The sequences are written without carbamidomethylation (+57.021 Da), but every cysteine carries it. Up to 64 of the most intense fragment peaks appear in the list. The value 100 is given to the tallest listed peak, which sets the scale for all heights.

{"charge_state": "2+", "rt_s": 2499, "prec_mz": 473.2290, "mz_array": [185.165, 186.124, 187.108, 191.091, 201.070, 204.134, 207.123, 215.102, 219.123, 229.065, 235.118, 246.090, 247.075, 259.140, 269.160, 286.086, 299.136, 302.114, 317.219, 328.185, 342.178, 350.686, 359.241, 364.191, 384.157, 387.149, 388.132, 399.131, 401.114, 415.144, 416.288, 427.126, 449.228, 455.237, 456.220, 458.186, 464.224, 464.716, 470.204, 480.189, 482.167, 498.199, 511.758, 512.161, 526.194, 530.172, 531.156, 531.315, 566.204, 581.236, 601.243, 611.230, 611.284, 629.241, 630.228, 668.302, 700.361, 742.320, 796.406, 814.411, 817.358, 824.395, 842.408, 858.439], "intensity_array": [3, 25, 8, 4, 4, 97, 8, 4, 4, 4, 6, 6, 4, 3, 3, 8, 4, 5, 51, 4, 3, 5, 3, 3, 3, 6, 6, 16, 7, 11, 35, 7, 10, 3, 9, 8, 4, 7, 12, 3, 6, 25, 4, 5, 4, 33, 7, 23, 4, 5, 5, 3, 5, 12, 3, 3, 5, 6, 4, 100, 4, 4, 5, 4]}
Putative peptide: MD[-18.0106]WDVLGK
Conf.: fairly confident, 85%
PTMs: dehydration on D2; Formula: C43H64N10O12S; Calculated mass: 944.4426 Da; Backbone bonds with an ion: 6 of 7; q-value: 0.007; Measured neutral mass: 944.443 Da; Residues the ladder does not order: G7-K8
Annotation:
m/z 204.134: y2
m/z 317.219: y3
m/z 416.288: y4
m/z 531.315: y5
m/z 814.411: y7
m/z 229.065: b2
m/z 415.144: b3
m/z 530.172: b4
m/z 629.241: b5
m/z 742.320: b6
m/z 186.124: y2-H2O
m/z 187.108: y2-NH3
m/z 700.361: y6-NH3
m/z 350.686: y6-NH3²⁺
m/z 796.406: y7-H2O
m/z 512.161: b4-H2O
m/z 611.230: b5-H2O
m/z 201.070: a2
m/z 387.149: a3
m/z 601.243: a5
m/z 464.224: precursor-H2O²⁺
m/z 464.716: precursor-NH3²⁺
m/z 215.102: int DV
m/z 302.114: int WD
m/z 328.185: int DVL
m/z 399.131: int D[-18.0106]WD
m/z 498.199: int D[-18.0106]WDV

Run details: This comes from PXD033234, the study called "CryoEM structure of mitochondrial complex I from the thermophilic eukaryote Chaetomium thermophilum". Sample from Thermochaetoides thermophila. Experimental condition: material: purified mitochondrial complex I. Proteolysis: trypsin. The mass spectrometer used was Orbitrap Fusion Lumos, with HCD as the fragmentation method.